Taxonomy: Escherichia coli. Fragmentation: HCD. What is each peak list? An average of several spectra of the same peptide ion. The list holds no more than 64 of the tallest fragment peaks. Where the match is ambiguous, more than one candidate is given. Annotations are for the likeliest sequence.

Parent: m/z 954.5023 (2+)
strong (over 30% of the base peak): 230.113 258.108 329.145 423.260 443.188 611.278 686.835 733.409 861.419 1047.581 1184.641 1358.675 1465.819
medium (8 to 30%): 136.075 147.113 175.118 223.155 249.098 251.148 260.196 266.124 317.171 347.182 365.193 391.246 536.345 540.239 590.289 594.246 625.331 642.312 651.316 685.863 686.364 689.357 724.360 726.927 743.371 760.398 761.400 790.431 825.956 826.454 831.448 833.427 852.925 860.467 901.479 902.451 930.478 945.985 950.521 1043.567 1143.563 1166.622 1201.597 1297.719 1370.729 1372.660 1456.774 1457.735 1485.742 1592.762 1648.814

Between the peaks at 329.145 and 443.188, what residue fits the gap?
Gap of 114.043 observed, consistent with residue mass 114.043 for asparagine (N).

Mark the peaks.
147.11 y1 +K | 260.20 y2 +L | 423.26 y3 +Y | 536.35 y4 +I | 950.52 y9 | 1047.58 y10 +P | 1184.64 y11 +H | 1297.72 y12 +L | 1465.82 y14 +PA | 733.41 y14++ | 790.43 y15++ +N | 825.96 y16++ +A | 258.11 b2 +(+57.02)-AE | 329.15 b3 +A | 443.19 b4 +N | 540.24 b5 +P | 611.28 b6 +A | 724.36 b7 +L | 861.42 b8 +H | 1143.56 b11 +PGQ | 651.32 b13++ +SA | 1372.66 b14 +A | 686.84 b14++ | 1485.74 b15 +I | 743.37 b15++ | 1648.81 b16 +Y | 1166.62 y11-H2O | 594.25 b6-NH3 | 642.31 b13-H2O++ | 230.11 a2 | 833.43 a8 | 1457.74 a15 | 945.99 precursor-NH3++ | 223.16 LH-CO internal | 251.15 LH internal | 136.08 immonium Y | 826.45 y16++ isotope

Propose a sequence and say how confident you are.
(+57.02)-AEANPALHPGQSAAIYLK 90%; else AE(+57.02)ANPALHPGQSAAIYLK 5%
These differ only in where the modification sits.

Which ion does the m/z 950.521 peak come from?
Peak m/z 950.521 -> y9: the last 9 residues (GQSAAIYLK), charge 1+.

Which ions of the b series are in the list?
b2, b3, b4, b5, b6, b7, b8, b11, b13, b14, b15 and b16.